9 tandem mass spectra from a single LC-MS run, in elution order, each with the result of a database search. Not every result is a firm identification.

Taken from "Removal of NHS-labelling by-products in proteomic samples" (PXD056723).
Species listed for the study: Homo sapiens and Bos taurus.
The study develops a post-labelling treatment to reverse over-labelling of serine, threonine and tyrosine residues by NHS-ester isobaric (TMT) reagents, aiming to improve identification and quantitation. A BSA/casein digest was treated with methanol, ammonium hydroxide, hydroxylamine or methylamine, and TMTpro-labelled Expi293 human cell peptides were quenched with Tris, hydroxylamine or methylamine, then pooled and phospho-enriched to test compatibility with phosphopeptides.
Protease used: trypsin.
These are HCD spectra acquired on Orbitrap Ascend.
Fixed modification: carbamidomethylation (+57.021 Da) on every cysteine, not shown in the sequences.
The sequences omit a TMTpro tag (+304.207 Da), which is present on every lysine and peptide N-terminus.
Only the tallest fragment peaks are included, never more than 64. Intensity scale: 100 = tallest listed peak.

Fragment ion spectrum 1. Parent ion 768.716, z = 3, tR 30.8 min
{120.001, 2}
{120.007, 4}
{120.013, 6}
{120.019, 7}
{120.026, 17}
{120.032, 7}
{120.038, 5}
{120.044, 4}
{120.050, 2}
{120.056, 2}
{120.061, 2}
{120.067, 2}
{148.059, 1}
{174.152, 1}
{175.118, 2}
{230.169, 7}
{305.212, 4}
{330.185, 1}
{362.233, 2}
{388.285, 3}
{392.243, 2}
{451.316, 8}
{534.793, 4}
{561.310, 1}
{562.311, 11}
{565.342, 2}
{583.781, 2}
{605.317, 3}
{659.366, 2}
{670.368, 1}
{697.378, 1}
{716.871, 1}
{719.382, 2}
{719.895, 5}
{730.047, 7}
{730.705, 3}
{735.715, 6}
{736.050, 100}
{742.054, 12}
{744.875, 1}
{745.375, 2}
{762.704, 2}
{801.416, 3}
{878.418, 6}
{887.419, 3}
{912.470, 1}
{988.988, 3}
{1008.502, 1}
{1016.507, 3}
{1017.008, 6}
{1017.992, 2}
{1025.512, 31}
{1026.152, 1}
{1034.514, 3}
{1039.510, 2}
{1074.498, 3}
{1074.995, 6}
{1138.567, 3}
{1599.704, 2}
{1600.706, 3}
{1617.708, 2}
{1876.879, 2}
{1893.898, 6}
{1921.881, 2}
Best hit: SS(ph)GSLGHRPSQEMDK (45%); else SSGS(ph)LGHRPSQEMDK (40%); else none of these (15%)
Peaks accounted for (first sequence): 451.316 y1 | 697.378 y3 | 1138.567 y7 | 744.875 y10²⁺ | 801.416 y11²⁺ | 392.243 b1 | 583.781 b8²⁺ | 605.317 b4-H3PO4 | 912.470 b7-H3PO4 | 534.793 b8-H3PO4²⁺ | 878.418 b14-H3PO4²⁺ | 736.050 precursor-H3PO4³⁺ | 762.704 precursor-H2O³⁺ | 305.212 intact tag | 745.375 y10²⁺+i

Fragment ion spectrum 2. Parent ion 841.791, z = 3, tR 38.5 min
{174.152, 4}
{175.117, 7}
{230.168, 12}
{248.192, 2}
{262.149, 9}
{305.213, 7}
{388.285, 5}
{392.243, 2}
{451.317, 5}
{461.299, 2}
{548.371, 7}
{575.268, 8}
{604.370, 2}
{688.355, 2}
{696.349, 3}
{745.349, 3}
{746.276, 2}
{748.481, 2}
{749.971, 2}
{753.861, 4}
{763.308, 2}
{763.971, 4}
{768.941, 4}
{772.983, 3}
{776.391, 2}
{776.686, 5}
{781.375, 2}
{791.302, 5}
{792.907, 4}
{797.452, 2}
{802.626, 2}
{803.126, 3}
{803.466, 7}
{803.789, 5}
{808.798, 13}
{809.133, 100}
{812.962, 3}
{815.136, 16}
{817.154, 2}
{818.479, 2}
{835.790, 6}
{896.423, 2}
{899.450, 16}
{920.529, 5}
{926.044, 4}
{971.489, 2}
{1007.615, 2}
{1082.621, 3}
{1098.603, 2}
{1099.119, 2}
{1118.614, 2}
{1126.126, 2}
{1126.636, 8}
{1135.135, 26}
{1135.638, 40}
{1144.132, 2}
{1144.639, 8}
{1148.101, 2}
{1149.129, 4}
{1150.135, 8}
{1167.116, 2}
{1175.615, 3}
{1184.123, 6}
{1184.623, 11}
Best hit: SNS(ph)KSKPNLPSESR (85%); else SNSKS(ph)KPNLPSESR (10%)
Peaks accounted for (first sequence): 175.117 y1 | 262.149 y2 | 575.268 y5 | 688.355 y6 | 899.450 y8 | 926.044 y11²⁺ | 392.243 b1 | 812.962 b6²⁺ | 1007.615 b4-H3PO4 | 763.971 b6-H3PO4²⁺ | 1082.621 b12-H3PO4²⁺ | 1126.126 b13-H3PO4²⁺ | 809.133 precursor-H3PO4³⁺ | 835.790 precursor-H2O³⁺ | 305.213 intact tag

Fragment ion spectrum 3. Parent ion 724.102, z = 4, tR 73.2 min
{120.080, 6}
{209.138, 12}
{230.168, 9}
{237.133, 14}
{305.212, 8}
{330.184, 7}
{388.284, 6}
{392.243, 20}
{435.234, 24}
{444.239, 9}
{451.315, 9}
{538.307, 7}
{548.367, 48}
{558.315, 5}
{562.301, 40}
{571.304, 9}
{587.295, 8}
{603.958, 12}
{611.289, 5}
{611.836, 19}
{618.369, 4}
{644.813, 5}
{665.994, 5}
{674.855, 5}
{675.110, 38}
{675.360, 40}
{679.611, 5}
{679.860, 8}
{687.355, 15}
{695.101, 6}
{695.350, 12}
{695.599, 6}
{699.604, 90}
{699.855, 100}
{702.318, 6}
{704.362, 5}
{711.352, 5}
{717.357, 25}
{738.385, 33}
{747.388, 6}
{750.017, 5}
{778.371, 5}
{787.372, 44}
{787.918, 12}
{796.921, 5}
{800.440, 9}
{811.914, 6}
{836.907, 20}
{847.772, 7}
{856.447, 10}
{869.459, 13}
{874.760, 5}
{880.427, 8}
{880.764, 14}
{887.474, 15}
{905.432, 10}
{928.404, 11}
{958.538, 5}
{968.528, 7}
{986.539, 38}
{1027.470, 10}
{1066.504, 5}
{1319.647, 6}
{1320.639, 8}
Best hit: SPS(ph)EISVHVGIDDTSRNS(ph)PK (70%); else SPS(ph)EISVHVGIDDTS(ph)RNSPK (15%); else SPS(ph)EISVHVGIDDT(ph)SRNSPK (5%)
Peaks accounted for (first sequence): 451.315 y1 | 548.367 y2 | 587.295 y7²⁺ | 644.813 y8²⁺ | 702.318 y9²⁺ | 787.372 y11²⁺ | 836.907 y12²⁺ | 905.432 y13²⁺ | 603.958 y13³⁺ | 665.994 y15³⁺ | 392.243 b1 | 611.289 b8²⁺ | 1320.639 b9 | 538.307 y7-H3PO4²⁺ | 738.385 y11-H3PO4²⁺ | 778.371 y11-H2O²⁺ | 787.918 y12-H3PO4²⁺ | 856.447 y13-H3PO4²⁺ | 558.315 b3-H3PO4 | 687.355 b4-H3PO4 | 800.440 b5-H3PO4 | 887.474 b6-H3PO4 | 986.539 b7-H3PO4 | 1066.504 b7-H2O | 562.301 b8-H3PO4²⁺ | 611.836 b9-H3PO4²⁺ | 811.914 b13-H3PO4²⁺ | 699.604 precursor-H3PO4⁴⁺ | 209.138 internal VH-CO | 237.133 internal VH | 305.212 intact tag | 699.855 precursor-H3PO4⁴⁺+i

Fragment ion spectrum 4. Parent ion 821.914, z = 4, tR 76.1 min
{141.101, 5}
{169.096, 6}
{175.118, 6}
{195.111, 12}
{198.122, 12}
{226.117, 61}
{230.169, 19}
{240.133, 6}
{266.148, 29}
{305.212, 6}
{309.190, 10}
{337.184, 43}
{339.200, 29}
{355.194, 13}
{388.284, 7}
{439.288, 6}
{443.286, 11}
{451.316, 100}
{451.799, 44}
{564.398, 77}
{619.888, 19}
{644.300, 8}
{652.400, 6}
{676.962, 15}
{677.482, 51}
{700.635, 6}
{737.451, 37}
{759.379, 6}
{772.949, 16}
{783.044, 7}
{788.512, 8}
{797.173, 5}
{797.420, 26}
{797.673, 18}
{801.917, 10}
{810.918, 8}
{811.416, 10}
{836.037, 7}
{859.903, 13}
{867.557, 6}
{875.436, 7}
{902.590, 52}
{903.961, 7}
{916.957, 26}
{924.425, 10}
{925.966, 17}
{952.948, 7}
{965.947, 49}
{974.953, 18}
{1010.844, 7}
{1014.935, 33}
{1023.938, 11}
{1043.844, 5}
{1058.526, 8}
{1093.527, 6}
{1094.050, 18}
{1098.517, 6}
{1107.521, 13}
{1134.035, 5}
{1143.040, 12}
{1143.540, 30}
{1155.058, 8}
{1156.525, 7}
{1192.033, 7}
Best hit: KRESES(ph)ES(ph)DETPPAAPQLIK (45%); else KRES(ph)ES(ph)ESDETPPAAPQLIK (25%); else KRES(ph)ESES(ph)DETPPAAPQLIK (20%)
Peaks accounted for (first sequence): 451.316 y1 | 564.398 y2 | 677.482 y3 | 902.590 y5 | 451.799 y5²⁺ | 619.888 y9²⁺ | 1023.938 b11²⁺ | 1192.033 b15²⁺ | 788.512 y4-NH3 | 443.286 y5-NH3²⁺ | 859.903 b9-H3PO4²⁺ | 924.425 b10-H3PO4²⁺ | 974.953 b11-H3PO4²⁺ | 1014.935 b11-H2O²⁺ | 1107.521 b14-H3PO4²⁺ | 1143.040 b15-H3PO4²⁺ | 797.420 precursor-H3PO4⁴⁺ | 141.101 internal PA-CO | 169.096 internal PA | 195.111 internal PP | 198.122 internal PQ-CO | 226.117 internal PQ | 240.133 internal PAA | 266.148 internal PPA | 337.184 internal PPAA | 339.200 internal PQL | 305.212 intact tag | 797.673 precursor-H3PO4⁴⁺+i | 1143.540 b15-H3PO4²⁺+i

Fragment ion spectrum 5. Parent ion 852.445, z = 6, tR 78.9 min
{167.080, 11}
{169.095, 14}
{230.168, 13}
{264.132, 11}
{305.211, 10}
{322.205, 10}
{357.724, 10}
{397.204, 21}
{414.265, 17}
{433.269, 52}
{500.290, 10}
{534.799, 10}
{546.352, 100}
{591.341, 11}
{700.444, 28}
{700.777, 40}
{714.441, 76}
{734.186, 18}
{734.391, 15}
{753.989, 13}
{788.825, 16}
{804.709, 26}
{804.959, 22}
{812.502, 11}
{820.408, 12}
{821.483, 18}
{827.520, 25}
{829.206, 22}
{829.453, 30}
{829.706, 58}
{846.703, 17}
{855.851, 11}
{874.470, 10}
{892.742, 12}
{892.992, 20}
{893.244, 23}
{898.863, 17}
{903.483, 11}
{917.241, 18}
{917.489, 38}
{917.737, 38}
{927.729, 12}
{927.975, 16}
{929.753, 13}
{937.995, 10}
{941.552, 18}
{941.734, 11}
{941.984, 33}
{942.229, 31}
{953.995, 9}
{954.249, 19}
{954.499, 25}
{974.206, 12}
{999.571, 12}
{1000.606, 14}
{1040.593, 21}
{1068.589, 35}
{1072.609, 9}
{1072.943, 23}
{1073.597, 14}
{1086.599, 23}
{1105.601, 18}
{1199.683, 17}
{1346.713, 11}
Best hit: QLPALDGSLM(ox)GPES(ph)PPAQEEEAPVS(ph)PHKKPAPQKR (80%); else none of these (20%)
Peaks accounted for: 1000.606 y6 | 700.444 y10³⁺ | 821.483 y13³⁺ | 974.206 y17³⁺ | 433.269 b1 | 546.352 b2 | 714.441 b4 | 827.520 b5 | 999.571 b7 | 1086.599 b8 | 1199.683 b9 | 1346.713 b10 | 1068.589 b8-H2O | 397.204 internal PALD | 305.211 intact tag | 700.777 y10³⁺+i

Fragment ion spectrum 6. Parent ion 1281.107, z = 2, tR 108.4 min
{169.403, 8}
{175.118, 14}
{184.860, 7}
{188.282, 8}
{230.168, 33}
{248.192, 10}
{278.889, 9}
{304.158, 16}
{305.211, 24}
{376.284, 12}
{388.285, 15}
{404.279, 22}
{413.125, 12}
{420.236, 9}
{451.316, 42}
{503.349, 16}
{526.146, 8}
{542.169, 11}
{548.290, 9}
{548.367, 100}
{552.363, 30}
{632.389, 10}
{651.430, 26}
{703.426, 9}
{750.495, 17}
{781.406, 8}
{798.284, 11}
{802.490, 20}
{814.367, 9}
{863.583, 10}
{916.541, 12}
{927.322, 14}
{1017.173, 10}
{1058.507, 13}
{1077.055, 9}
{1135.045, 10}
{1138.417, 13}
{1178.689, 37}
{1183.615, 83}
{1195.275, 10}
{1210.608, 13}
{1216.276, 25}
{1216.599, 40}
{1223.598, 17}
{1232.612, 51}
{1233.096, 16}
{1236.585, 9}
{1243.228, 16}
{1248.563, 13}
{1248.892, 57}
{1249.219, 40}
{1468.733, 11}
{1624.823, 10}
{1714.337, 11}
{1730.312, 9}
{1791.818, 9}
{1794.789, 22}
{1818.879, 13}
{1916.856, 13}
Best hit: VVEAVNS(ph)DS(ph)DSEFGIPK (35%); else VVEAVNSDS(ph)DS(ph)EFGIPK (35%); else VVEAVNS(ph)DSDS(ph)EFGIPK (30%)
Peaks accounted for (first sequence): 451.316 y1 | 548.367 y2 | 404.279 b1 | 503.349 b2 | 632.389 b3 | 703.426 b4 | 802.490 b5 | 916.541 b6 | 376.284 a1 | 305.211 intact tag

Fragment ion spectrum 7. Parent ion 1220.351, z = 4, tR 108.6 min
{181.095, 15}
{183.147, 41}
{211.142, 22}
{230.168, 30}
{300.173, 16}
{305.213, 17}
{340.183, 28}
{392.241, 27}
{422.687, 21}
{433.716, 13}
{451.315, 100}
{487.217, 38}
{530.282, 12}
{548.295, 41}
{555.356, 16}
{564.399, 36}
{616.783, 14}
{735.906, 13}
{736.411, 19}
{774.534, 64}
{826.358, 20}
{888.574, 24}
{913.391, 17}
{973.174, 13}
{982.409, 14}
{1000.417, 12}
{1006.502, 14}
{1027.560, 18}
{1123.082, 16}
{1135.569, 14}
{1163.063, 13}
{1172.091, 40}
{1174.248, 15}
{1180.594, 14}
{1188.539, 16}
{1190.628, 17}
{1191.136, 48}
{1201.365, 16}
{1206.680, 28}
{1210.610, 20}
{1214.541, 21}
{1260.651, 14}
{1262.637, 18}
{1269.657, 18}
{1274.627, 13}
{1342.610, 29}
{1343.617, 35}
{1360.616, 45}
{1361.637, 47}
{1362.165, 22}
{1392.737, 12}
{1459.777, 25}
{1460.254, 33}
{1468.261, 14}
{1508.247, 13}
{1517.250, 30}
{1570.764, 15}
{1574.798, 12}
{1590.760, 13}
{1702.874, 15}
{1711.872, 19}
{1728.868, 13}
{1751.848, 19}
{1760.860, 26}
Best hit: SSS(ph)PTSSLTQPIEM(ox)PTLSSS(ph)PTEERPTVGPGQQDNPLLK (40%); else SSS(ph)PTSSLTQPIEM(ox)PTLS(ph)SSPTEERPTVGPGQQDNPLLK (10%); else SS(ph)SPTSSLTQPIEM(ox)PTLSSS(ph)PTEERPTVGPGQQDNPLLK (10%); else SSS(ph)PTSSLTQPIEM(ox)PTLSS(ph)SPTEERPTVGPGQQDNPLLK (10%); else none of these (30%)
Peaks accounted for (first sequence): 451.315 y1 | 564.399 y2 | 774.534 y4 | 888.574 y5 | 735.906 y11²⁺ | 1190.628 y19²⁺ | 392.241 b1 | 1360.616 b10 | 1570.764 b12 | 1508.247 y25-NH3²⁺ | 548.295 b3-H3PO4 | 826.358 b5-H2O | 913.391 b6-H2O | 1000.417 b7-H2O | 1214.541 b9-H2O | 1262.637 b10-H3PO4 | 1342.610 b10-H2O | 340.183 internal PIE | 487.217 internal PIEM(ox) | 305.213 intact tag | 736.411 y11²⁺+i | 1191.136 y19²⁺+i | 1343.617 b10-H2O+i

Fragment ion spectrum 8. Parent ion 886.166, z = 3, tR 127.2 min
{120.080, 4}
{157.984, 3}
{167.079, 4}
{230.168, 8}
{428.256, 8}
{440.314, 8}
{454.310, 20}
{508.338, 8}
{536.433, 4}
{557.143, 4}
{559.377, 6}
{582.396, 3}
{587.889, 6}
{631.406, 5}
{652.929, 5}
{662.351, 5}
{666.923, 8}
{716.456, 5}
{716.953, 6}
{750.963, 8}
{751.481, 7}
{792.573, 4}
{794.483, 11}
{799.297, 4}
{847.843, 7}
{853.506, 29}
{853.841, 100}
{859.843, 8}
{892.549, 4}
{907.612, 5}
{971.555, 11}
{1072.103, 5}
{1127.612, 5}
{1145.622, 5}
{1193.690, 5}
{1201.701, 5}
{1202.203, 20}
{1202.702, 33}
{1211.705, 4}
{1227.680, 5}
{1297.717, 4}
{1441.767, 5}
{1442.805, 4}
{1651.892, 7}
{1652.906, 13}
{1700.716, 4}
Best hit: KGLPLGSAVSS(ph)PVLFSPVGR (55%); else KGLPLGSAVS(ph)SPVLFSPVGR (45%)
Peaks accounted for (first sequence): 428.256 y4 | 662.351 y6 | 971.555 y9 | 907.612 b3 | 454.310 b3²⁺ | 559.377 b5²⁺ | 587.889 b6²⁺ | 631.406 b7²⁺ | 666.923 b8²⁺ | 716.456 b9²⁺ | 1127.612 y11-H3PO4 | 1297.717 y13-H3PO4 | 1441.767 y15-H3PO4 | 1651.892 y17-H3PO4 | 750.963 b10-H2O²⁺ | 794.483 b11-H3PO4²⁺ | 892.549 b13-H3PO4²⁺ | 853.506 precursor-H3PO4³⁺ | 120.080 immonium F | 716.953 b9²⁺+i | 1652.906 y17-H3PO4+i

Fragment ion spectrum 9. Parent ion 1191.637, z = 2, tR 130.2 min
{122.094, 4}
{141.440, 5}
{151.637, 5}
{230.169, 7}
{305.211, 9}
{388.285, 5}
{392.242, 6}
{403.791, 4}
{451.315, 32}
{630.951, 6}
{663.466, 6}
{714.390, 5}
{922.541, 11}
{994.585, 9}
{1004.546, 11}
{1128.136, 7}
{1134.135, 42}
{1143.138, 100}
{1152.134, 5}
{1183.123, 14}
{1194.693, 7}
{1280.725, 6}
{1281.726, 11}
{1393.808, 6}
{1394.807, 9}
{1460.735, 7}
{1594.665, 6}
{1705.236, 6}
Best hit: SSS(ph)ETILSSLAGSDIVK (40%); else SS(ph)SETILSSLAGSDIVK (35%); else SSSET(ph)ILSSLAGSDIVK (10%); else none of these (15%)
Peaks accounted for (first sequence): 451.315 y1 | 663.466 y3 | 922.541 y6 | 1280.725 y10 | 1393.808 y11 | 392.242 b1 | 1004.546 b7-H3PO4 | 305.211 intact tag | 1394.807 y11+i